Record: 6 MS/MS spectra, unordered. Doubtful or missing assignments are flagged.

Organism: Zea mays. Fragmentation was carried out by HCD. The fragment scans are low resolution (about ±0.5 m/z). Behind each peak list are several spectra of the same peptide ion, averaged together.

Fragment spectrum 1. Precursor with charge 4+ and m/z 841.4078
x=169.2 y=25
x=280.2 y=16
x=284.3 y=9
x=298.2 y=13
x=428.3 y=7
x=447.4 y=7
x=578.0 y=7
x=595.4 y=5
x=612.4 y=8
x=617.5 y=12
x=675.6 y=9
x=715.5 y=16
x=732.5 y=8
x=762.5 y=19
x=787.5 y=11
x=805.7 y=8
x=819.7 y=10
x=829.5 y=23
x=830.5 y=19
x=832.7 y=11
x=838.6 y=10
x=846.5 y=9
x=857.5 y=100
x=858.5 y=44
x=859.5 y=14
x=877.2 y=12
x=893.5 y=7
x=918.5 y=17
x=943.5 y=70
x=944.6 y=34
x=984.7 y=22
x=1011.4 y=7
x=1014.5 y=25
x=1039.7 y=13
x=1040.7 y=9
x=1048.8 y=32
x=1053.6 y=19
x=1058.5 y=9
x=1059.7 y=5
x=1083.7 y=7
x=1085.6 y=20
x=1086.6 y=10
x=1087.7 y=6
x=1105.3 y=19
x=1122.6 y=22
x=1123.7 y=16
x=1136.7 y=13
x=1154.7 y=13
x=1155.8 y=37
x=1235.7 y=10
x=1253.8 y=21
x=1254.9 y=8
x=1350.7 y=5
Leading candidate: TRAEQEAAPVTIEDVDLSSHQAAPDDGELAAR
Confidence: 0.99
Competing matches: none close
Monoisotopic mass: 3361.6022 Da
Intensity explained: 60%
Residues the ladder does not order: T1-E6, P9-V10, E13-V15, L17-S19, H20-Q21, D25-G27, E28-R32
Fragment assignments:
| m/z | ion |
|---|---|
| 280.2 | y5++ |
| 846.5 | y8 |
| 943.5 | y9 |
| 1014.5 | y10 |
| 1085.6 | y11 |
| 1350.7 | y13 |
| 819.7 | y16++ |
| 877.2 | y17++ |
| 1048.8 | y20++ |
| 1105.3 | y21++ |
| 1155.8 | y22++ |
| 1253.8 | y24++ |
| 715.5 | b6 |
| 857.5 | b8 |
| 1053.6 | b10 |
| 1154.7 | b11 |
| 578.0 | b11++ |
| 1039.7 | y20-H2O++ |
| 1136.7 | b11-H2O |
| 858.5 | b8 isotope |
| 944.6 | y9 isotope |
| 1086.6 | y11 isotope |

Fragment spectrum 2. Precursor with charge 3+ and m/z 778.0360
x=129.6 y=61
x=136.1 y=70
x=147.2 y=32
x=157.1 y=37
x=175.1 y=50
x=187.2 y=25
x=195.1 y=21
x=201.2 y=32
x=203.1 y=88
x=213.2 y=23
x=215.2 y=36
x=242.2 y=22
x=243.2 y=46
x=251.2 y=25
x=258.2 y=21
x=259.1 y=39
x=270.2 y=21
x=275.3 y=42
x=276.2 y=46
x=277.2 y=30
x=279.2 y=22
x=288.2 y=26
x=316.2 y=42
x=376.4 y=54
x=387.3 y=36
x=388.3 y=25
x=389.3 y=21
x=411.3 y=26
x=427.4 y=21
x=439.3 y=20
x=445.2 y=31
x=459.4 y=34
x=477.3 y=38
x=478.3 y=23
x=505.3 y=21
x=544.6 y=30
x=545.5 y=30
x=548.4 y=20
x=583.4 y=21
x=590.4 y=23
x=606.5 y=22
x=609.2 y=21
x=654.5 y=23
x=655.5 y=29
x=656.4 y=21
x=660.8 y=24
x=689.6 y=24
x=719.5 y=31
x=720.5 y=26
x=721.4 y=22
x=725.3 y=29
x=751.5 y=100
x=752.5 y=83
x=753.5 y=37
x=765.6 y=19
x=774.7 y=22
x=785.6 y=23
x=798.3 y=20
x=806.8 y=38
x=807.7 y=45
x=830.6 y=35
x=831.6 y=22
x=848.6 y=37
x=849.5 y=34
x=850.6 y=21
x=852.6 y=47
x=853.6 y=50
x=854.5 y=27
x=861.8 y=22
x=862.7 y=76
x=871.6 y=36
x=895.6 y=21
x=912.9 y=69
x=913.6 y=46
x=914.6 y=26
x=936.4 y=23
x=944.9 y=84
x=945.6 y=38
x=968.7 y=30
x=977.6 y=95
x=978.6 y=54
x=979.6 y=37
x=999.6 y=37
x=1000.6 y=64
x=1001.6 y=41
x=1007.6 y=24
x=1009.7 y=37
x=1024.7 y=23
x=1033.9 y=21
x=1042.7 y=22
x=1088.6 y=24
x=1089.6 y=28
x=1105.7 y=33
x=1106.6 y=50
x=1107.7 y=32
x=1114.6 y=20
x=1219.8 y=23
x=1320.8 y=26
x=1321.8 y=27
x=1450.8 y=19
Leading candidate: SDLEM[+15.9949]QYETLQ[+0.9840]EELM[+15.9949]ALKK
Confidence: 0.99
Competing matches: none close
Monoisotopic mass: 2331.0862 Da
Intensity explained: 30%
Residues the ladder does not order: S1-D2, M5-Y7
Fragment assignments:
| m/z | ion |
|---|---|
| 147.2 | y1 |
| 275.3 | y2 |
| 388.3 | y3 |
| 459.4 | y4 |
| 606.5 | y5 |
| 719.5 | y6 |
| 848.6 | y7 |
| 977.6 | y8 |
| 1106.6 | y9 |
| 1219.8 | y10 |
| 1320.8 | y11 |
| 660.8 | y11++ |
| 725.3 | y12++ |
| 944.9 | y15++ |
| 203.1 | b2 |
| 316.2 | b3 |
| 445.2 | b4 |
| 258.2 | y2-NH3 |
| 1088.6 | y9-H2O |
| 1089.6 | y9-NH3 |
| 548.4 | b9-H2O++ |
| 175.1 | a2 |
| 288.2 | a3 |
| 136.1 | imm Y |
| 978.6 | y8 isotope |
| 1107.7 | y9 isotope |

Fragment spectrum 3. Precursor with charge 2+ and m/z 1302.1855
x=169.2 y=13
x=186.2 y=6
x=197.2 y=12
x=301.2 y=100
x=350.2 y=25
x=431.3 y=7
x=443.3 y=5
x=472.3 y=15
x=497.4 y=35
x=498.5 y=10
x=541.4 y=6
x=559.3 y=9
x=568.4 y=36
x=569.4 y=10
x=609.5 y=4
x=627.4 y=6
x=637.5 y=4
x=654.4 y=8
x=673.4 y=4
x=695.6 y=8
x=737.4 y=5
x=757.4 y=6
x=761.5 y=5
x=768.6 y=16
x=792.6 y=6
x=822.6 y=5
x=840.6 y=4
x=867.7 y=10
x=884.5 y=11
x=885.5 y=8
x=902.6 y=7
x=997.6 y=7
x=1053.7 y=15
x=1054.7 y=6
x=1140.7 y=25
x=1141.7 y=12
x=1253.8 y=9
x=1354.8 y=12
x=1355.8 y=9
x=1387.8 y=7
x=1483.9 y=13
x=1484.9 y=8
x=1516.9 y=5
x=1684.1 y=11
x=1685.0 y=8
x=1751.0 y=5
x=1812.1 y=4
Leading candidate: TTM[+15.9949]VPVFQSLETISGEVSIAPVPGK
Confidence: 0.99
Competing matches: none close
Monoisotopic mass: 2602.3564 Da
Intensity explained: 71%
Residues the ladder does not order: T1-M3, V4-F7, S9-L10, G15-E16, S18-I19, P21-V22, P23-K25
Fragment assignments:
| m/z | ion |
|---|---|
| 301.2 | y3 |
| 497.4 | y5 |
| 568.4 | y6 |
| 768.6 | y8 |
| 867.7 | y9 |
| 1053.7 | y11 |
| 1140.7 | y12 |
| 1253.8 | y13 |
| 1354.8 | y14 |
| 1483.9 | y15 |
| 1684.1 | y17 |
| 1812.1 | y18 |
| 350.2 | b3 |
| 792.6 | b7 |
| 431.3 | b4-H2O |
| 627.4 | b6-H2O |
| 902.6 | b8-H2O |
| 498.5 | y5 isotope |
| 569.4 | y6 isotope |
| 1054.7 | y11 isotope |
| 1141.7 | y12 isotope |
| 1355.8 | y14 isotope |
| 1484.9 | y15 isotope |
| 1685.0 | y17 isotope |

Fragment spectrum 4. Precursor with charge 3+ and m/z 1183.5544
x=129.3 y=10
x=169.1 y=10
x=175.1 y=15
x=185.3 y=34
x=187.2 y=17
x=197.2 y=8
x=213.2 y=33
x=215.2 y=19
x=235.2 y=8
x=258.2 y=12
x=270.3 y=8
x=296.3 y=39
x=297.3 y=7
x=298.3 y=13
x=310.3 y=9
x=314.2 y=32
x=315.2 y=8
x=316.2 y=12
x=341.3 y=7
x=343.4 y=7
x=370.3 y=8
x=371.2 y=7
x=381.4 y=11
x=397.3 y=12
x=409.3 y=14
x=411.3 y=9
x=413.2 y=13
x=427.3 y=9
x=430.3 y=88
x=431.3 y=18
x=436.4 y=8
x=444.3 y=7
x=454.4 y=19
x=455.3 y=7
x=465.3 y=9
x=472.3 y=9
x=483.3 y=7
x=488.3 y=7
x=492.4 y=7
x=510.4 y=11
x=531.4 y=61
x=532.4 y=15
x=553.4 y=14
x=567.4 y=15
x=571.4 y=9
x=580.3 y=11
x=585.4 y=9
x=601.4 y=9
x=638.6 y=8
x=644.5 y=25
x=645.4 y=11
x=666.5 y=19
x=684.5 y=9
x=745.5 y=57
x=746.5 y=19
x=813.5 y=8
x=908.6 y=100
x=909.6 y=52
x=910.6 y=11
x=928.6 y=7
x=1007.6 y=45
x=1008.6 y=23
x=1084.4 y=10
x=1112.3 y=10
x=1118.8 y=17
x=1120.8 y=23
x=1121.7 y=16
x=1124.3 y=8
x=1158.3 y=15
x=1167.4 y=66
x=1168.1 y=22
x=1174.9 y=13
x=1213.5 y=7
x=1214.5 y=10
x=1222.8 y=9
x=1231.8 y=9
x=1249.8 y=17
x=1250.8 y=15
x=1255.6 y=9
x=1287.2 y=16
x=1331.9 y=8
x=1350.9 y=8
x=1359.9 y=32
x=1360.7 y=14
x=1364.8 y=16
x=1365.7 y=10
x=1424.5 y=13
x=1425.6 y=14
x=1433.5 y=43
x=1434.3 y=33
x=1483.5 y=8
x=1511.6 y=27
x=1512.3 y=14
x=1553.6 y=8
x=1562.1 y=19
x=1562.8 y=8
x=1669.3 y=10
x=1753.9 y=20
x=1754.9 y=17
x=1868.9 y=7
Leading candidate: VLTLTGVFGAQEPHDDDGGC[+57.0215]DDELVYTLTPASR
Confidence: 0.99
Competing matches: none close
Monoisotopic mass: 3547.6413 Da
Intensity explained: 64%
Residues the ladder does not order: V1-L2, G9-E12, H14-D16, G18-D21, P30-S32
Fragment assignments:
| m/z | ion |
|---|---|
| 175.1 | y1 |
| 430.3 | y4 |
| 531.4 | y5 |
| 644.5 | y6 |
| 745.5 | y7 |
| 908.6 | y8 |
| 1007.6 | y9 |
| 1120.8 | y10 |
| 1249.8 | y11 |
| 1364.8 | y12 |
| 1753.9 | y16 |
| 1868.9 | y17 |
| 1118.8 | y20++ |
| 1167.4 | y21++ |
| 1359.9 | y25++ |
| 1433.5 | y26++ |
| 1511.6 | y28++ |
| 1562.1 | y29++ |
| 213.2 | b2 |
| 314.2 | b3 |
| 427.3 | b4 |
| 585.4 | b6 |
| 684.5 | b7 |
| 296.3 | b3-H2O |
| 409.3 | b4-H2O |
| 510.4 | b5-H2O |
| 567.4 | b6-H2O |
| 666.5 | b7-H2O |
| 813.5 | b8-H2O |
| 185.3 | a2 |
| 1231.8 | y22++ or y11-H2O |
| 431.3 | y4 isotope |
| 532.4 | y5 isotope |
| 645.4 | y6 isotope |
| 746.5 | y7 isotope |
| 909.6 | y8 isotope |
| 1008.6 | y9 isotope |
| 1121.7 | y10 isotope |
| 1250.8 | y11 isotope |
| 1365.7 | y12 isotope |
| 1754.9 | y16 isotope |

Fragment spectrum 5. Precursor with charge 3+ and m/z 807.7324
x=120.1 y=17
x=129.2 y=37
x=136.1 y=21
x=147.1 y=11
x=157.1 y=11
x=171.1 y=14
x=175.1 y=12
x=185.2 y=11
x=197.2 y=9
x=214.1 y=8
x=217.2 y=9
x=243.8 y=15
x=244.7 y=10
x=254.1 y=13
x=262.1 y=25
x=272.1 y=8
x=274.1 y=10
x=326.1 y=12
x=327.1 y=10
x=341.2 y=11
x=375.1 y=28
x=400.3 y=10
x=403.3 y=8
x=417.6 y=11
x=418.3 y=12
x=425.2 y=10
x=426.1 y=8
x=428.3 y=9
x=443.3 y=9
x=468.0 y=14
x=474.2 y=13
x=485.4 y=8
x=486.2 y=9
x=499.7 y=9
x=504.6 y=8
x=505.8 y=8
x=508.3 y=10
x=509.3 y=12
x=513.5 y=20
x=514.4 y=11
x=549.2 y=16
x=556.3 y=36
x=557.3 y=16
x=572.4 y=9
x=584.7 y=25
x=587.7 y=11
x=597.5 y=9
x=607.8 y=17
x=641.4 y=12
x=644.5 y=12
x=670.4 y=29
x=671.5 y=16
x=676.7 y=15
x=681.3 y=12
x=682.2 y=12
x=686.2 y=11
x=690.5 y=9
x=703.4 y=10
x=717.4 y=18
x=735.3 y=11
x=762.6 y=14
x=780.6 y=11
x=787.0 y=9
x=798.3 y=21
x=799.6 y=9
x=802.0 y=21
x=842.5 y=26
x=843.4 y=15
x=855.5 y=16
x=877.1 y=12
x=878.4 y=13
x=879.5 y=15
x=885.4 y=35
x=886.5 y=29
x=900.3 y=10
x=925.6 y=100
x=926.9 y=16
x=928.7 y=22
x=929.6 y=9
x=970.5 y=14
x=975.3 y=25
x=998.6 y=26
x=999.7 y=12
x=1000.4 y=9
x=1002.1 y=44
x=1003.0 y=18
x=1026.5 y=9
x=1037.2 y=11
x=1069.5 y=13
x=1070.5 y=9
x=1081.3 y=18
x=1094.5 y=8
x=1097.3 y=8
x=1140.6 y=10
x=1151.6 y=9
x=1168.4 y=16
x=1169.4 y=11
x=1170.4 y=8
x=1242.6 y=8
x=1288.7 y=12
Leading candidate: SATNM[+15.9949]TEQFAALAALSQNPGQVR
Confidence: 0.99
Competing matches: none close
Monoisotopic mass: 2420.1754 Da
Intensity explained: 23%
Residues the ladder does not order: S1-F9, P19-Q21
Fragment assignments:
| m/z | ion |
|---|---|
| 175.1 | y1 |
| 274.1 | y2 |
| 556.3 | y5 |
| 670.4 | y6 |
| 798.3 | y7 |
| 885.4 | y8 |
| 998.6 | y9 |
| 1069.5 | y10 |
| 1140.6 | y11 |
| 1026.5 | b9 |
| 1168.4 | b11 |
| 584.7 | b11++ |
| 641.4 | b12++ |
| 157.1 | y1-H2O |
| 120.1 | imm F |
| 557.3 | y5 isotope |
| 671.5 | y6 isotope |
| 999.7 | y9 isotope |
| 1070.5 | y10 isotope |
| 1169.4 | b11 isotope |

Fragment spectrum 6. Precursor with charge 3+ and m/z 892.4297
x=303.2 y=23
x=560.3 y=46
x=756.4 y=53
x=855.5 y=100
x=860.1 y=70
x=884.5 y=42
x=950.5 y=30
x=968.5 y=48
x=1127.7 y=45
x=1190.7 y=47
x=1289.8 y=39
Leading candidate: S[+79.9663]PTGGTTSALLQQYELQM[+15.9949]LEQKR
Confidence: 0.45
Competing matches: SPTGGTTS[+79.9663]ALLQQYELQM[+15.9949]LEQKR [0.05]; something unlisted [0.50]
The fragments leave the site open.
Fragment assignments for the leading candidate:
| m/z | ion |
|---|---|
| 303.2 | y2 |
| 560.3 | y4 |
| 1190.7 | y9 |
| 968.5 | b11-H3PO4 |
| 855.5 | b10-H3PO4 or b16-H2O++ |
| 860.1 | parent-H3PO4+++ |